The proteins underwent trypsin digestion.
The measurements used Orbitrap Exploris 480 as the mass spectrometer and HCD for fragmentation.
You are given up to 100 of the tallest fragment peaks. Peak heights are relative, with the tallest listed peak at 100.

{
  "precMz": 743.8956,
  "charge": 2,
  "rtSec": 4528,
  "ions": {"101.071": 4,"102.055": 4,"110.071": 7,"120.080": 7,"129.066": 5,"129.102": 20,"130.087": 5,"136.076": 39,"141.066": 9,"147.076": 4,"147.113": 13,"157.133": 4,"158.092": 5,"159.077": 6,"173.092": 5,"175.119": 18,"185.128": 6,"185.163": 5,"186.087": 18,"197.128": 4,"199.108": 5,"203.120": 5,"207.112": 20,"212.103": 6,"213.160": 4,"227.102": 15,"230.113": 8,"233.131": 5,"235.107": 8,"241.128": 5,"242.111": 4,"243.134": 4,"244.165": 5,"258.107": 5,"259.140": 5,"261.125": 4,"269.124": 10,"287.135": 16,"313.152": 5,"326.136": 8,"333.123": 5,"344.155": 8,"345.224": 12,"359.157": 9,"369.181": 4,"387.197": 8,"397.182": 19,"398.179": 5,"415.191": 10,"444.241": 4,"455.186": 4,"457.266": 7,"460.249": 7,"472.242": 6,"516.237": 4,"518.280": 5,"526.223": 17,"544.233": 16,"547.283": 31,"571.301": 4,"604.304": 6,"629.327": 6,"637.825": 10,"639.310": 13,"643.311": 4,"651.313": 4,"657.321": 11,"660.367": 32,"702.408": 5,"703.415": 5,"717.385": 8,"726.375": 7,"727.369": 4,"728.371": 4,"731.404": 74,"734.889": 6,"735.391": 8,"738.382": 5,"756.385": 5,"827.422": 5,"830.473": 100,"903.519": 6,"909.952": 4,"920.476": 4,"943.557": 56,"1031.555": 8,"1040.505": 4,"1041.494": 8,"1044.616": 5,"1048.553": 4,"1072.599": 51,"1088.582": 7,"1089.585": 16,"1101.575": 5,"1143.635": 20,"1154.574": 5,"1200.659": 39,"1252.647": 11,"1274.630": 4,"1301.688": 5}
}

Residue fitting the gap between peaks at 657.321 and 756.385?
The step is 99.064; valine (V) has residue mass 99.068 and matches it.

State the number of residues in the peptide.
Residue count: 16.

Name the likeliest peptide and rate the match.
{"GGATGAEIVALSDAVR": "99%"}

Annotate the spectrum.
int GA-CO = 101.07 | imm E = 102.06 | int GA = 129.07 | int TG-H2O = 141.07 | int AL-CO = 157.13 | a3 = 158.09 | int TG = 159.08 | int AT = 173.09 | y1 = 175.12 | int AL = 185.13 | int IV-CO = 185.16 | b3 = 186.09 | int GAT-H2O = 212.10 | int IV = 213.16 | int GAT = 230.11 | int EI = 243.13 | int GAE = 258.11 | a4 = 259.14 | b4-H2O = 269.12 | b4 = 287.14 | b5 = 344.16 | y3 = 345.22 | int TGAE = 359.16 | a6 = 387.20 | b6-H2O = 397.18 | b6 = 415.19 | y4 = 460.25 | a7 = 516.24 | b7-H2O = 526.22 | b7 = 544.23 | y5 = 547.28 | a8 = 629.33 | b8-H2O = 639.31 | b8 = 657.32 | y6 = 660.37 | y7 = 731.40 | p-H2O(2+) = 734.89 | p-H2O(2+) M+1 = 735.39 | b9-H2O = 738.38 | b9 = 756.39 | b10 = 827.42 | y8 = 830.47 | y9 = 943.56 | y10 = 1072.60 | y11 = 1143.64 | y12 = 1200.66